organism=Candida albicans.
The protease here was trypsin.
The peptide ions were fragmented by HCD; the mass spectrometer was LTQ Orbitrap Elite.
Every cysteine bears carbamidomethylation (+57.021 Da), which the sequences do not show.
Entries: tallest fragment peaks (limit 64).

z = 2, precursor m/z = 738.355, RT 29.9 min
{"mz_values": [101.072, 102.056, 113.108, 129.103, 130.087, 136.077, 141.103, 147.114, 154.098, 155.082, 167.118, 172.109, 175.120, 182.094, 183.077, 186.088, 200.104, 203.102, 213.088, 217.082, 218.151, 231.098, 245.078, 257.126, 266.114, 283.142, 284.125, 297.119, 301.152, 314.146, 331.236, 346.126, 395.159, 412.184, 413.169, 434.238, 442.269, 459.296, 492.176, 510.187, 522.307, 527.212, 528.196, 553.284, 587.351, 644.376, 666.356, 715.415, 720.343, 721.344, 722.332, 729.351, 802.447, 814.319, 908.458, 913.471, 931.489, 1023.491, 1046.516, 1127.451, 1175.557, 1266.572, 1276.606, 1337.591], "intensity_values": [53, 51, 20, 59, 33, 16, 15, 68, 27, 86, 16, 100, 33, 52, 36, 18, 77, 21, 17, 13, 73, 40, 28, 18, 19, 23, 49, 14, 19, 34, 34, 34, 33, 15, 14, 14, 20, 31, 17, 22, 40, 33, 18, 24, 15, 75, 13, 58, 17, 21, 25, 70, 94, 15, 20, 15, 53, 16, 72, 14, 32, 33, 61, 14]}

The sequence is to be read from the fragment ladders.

Precursor at m/z 738.355 and 2+, hence neutral mass 1474.695 Da.

Start at 19.018 (water plus a proton) and follow the y series from the C-terminus:
y1 147.114: +128.096 = K
y2 218.151: +71.037 = A
y3 331.236: +113.085 = L/I
y4 459.296: +128.060 = Q
y5 587.351: +128.055 = Q
y6 644.376: +57.025 = G
y7 715.415: +71.039 = A
y8 802.447: +87.032 = S
y9 931.489: +129.042 = E
y10 1046.516: +115.027 = D
y11 1175.557: +129.041 = E
y12 1276.606: +101.049 = T
What is left from the last y ion to MH+: 199.10 = a gap that could be A + Q

b-ion series, N-terminus onward, starting at 1.007 (a proton):
b2 200.104: +199.097 = a gap that could be A + Q
b3 301.152: +101.048 = T

Partial sequence: (199.097 Da)TEDESAGQQLAK. Any L could be I.

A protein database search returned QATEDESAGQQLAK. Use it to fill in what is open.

The gap of 199.097 is QA, calculated 199.096.
Calculated mass 1474.690 Da; observed 1474.695 Da.

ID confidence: secure
What each peak is: 147.114 (y1) | 218.151 (y2) | 331.236 (y3) | 459.296 (y4) | 587.351 (y5) | 644.376 (y6) | 715.415 (y7) | 802.447 (y8) | 931.489 (y9) | 1046.516 (y10) | 1175.557 (y11) | 1276.606 (y12) | 200.104 (b2) | 301.152 (b3) | 129.103 (y1-H2O) | 130.087 (y1-NH3) | 442.269 (y4-NH3) | 913.471 (y9-H2O) | 182.094 (b2-H2O) | 183.077 (b2-NH3) | 283.142 (b3-H2O) | 284.125 (b3-NH3) | 412.184 (b4-H2O) | 413.169 (b4-NH3) | 527.212 (b5-H2O) | 528.196 (b5-NH3) | 814.319 (b8-H2O) | 101.072 (a1) | 172.109 (a2) | 729.351 (p-H2O²⁺) | 186.088 (internal GQ) | 203.102 (internal TE-CO) | 213.088 (internal TE-H2O) | 217.082 (internal ES) | 231.098 (internal TE) | 245.078 (internal ED) | 257.126 (internal QQ) | 314.146 (internal GQQ) | 346.126 (internal TED) | 102.056 (Imm-E)